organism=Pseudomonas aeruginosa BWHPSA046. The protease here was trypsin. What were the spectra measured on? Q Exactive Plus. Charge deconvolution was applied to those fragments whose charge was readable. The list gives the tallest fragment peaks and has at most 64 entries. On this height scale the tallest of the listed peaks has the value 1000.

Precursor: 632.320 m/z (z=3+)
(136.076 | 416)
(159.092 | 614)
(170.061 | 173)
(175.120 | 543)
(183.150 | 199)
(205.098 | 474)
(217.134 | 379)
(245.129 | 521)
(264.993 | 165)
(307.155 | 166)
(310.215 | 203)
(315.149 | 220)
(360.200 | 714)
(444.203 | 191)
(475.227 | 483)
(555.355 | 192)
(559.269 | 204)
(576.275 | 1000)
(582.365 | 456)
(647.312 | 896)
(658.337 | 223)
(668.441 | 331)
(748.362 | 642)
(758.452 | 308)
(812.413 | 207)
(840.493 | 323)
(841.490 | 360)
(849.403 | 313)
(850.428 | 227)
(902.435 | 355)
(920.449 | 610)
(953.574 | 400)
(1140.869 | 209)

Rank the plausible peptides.
1. FGLPFWQVATTATDANR (0.99)

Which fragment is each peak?
159.092: immonium W, 175.120: y1, 205.098: b2, 217.134: int PF-CO, 245.129: int PF, 315.149: int WQ, 360.200: y3, 475.227: y4, 559.269: int PFWQ, 576.275: y5, 647.312: y6, 658.337: int PFWQV, 748.362: y7, 849.403: y8, 902.435: y9-H2O, 920.449: y9

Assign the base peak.
m/z 576.275 is y5: the last 5 residues (TDANR), charge 1+.

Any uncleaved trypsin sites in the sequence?
Missed sites: 0.

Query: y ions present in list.
y1, y3, y4, y5, y6, y7, y8 and y9.